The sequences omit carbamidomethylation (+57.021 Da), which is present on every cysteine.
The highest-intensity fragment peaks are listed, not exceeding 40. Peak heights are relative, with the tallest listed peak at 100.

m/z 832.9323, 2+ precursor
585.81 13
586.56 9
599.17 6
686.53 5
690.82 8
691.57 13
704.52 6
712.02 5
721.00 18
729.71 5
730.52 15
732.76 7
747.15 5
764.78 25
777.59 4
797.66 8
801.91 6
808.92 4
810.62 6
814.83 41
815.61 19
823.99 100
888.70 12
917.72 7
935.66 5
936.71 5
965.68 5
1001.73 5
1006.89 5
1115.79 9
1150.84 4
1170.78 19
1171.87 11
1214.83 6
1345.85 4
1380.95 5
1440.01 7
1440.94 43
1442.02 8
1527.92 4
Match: HSPEVNLGTPSLMFK(+8.01) - high
Monoisotopic mass: 1663.8483 Da; Precursor error: +1.0 ppm; Precursor neutral mass: 1663.850 Da
Ions assigned: y(13)-H2O++ at 712.02 | y(13)++ at 721.00 | y(6) at 730.52 | y(14)++ at 764.78 | b(7) at 777.59 | precursor-H2O++ at 823.99 | y(8) at 888.70 | b(9)-H2O at 917.72 | b(9) at 935.66 | y(9) at 1001.73 | y(10) at 1115.79 | b(13)-H2O at 1345.85 | y(13) at 1440.94 | y(13) isotope at 1442.02 | y(14) at 1527.92

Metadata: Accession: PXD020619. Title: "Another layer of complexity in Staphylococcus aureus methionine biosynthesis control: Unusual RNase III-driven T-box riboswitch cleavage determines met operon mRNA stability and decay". Sample species: Staphylococcus aureus subsp. aureus str. Newman. Proteins were cut into peptides with trypsin. The method of fragmentation was CID. Fragment tolerance: 0.5 m/z.